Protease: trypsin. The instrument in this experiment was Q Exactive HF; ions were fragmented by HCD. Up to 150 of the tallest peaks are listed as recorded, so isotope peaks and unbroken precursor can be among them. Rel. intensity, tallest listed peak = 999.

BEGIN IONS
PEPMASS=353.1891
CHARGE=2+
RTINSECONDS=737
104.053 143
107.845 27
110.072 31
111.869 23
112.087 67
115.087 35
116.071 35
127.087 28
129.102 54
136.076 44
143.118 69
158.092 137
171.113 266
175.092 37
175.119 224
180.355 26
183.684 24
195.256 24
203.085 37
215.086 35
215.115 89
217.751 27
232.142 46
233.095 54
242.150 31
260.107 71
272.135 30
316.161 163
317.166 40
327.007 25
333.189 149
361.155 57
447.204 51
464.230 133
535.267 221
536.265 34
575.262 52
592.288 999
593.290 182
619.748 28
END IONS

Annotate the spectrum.
175.119 (y1 +R); 232.142 (y2 +G); 333.189 (y3 +T); 464.230 (y4 +M); 535.267 (y5 +A); 592.288 (y6 +G); 171.113 (b2 +IG); 242.150 (b3 +A); 158.092 (y1-NH3); 215.115 (y2-NH3); 316.161 (y3-NH3); 447.204 (y4-NH3); 575.262 (y6-NH3); 143.118 (a2); 175.092 (internal-AM-CO); 203.085 (internal-AM); 215.086 (internal-MT-H2O); 233.095 (internal-MT); 260.107 (internal-GAM); 361.155 (internal-GAMT); 104.053 (imm(M)); 112.087 (imm(R-NH3)); 317.166 (y3-NH3 isotope); 593.290 (y6 isotope)

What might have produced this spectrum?
IGAMTGR [0.99]

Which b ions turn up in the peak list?
b2 and b3.

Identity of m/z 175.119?
m/z 175.119 corresponds to y1, i.e. the last residue (R), charge 1+.

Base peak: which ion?
Ion: y6. m/z: 592.288. Corresponds to the last 6 residues (GAMTGR), charge 1+.

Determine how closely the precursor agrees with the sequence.
The deviation from the calculated m/z of 353.1892 is -0.4 ppm.